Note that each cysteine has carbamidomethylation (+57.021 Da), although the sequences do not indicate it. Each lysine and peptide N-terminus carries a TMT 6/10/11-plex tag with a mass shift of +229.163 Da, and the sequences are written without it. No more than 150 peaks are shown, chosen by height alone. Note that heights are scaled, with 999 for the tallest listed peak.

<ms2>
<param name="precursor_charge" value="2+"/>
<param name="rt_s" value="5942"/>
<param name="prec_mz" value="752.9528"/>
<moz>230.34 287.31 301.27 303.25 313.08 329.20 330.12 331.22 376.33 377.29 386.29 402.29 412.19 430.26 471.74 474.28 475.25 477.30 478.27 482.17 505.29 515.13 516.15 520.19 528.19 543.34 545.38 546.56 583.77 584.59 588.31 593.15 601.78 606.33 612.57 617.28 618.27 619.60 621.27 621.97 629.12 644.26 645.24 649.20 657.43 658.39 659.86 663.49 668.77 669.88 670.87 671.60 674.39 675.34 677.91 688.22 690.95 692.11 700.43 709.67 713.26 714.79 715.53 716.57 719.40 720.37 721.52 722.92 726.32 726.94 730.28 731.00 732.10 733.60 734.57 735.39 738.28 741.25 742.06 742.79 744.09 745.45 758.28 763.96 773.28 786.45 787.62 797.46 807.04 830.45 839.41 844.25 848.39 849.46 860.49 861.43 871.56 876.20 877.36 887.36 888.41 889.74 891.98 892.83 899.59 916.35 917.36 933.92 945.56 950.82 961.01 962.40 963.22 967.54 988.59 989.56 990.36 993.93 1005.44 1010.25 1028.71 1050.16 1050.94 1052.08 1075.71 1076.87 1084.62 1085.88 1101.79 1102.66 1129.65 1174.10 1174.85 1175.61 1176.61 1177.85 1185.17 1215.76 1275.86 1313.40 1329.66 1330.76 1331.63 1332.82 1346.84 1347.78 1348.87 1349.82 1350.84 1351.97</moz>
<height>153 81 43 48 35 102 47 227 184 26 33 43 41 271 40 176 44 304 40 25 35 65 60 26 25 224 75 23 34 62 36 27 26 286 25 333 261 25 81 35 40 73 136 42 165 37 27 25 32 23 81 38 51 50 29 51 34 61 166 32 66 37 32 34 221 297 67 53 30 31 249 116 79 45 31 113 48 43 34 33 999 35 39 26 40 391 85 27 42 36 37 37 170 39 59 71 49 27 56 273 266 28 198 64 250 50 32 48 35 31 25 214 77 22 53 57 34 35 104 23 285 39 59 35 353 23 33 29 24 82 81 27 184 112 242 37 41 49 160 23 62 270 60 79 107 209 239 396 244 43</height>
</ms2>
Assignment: TVLNELETK (prob. 0.99)
Mass error: -0.2 ppm; Share of listed intensity explained: 36%; Bonds covered: 8 of 8; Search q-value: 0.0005; Protein: Ubiquitin hydrolase (PAPYR_2143, A0ABQ8UTZ8); Residues: 578-586; Taxon: Paratrimastix pyriformis; Precursor neutral mass: 1503.891 Da
Explained peaks: y1 +K (376.33), y2 +T (477.30), y3 +E (606.33), y4 +L (719.40), y5 +E (848.39), y6 +N (962.40), y7 +L (1075.71), b1 +T (331.22), b2 +V (430.26), b3 +L (543.34), b4 +N (657.43), b5 +E (786.45), b6 +L (899.59), b7 +E (1028.71), b8 +T (1129.65), y5-H2O (830.45), b2-H2O (412.19), a1 (303.25), a2 (402.29), parent-H2O^2 (744.09), y1+i (377.29), y2+i (478.27), b4+i (658.39), b5+i (787.62), y5+i (849.46), y6+i (963.22), y7+i (1076.87)

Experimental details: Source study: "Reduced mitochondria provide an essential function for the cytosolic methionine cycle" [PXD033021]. Organism of origin: Paratrimastix pyriformis. Differential centrifugation fractions (9 pellets plus cytosol); SP3 trypsin digestion; TMT10plex labelling; pooled and high-pH reversed-phase fractionated into 8 fractions; nanoLC on 50 cm EASY-Spray column, Orbitrap Fusion SPS-MS3. Conditions of this sample: material: cells; tmt channels: differential centrifugation subcellular fractions (LOPIT). Protease for the digest: trypsin. Precursors were fragmented using CID; instrument: Orbitrap Fusion. Fragments were measured at unit resolution, so match them within 0.5 m/z.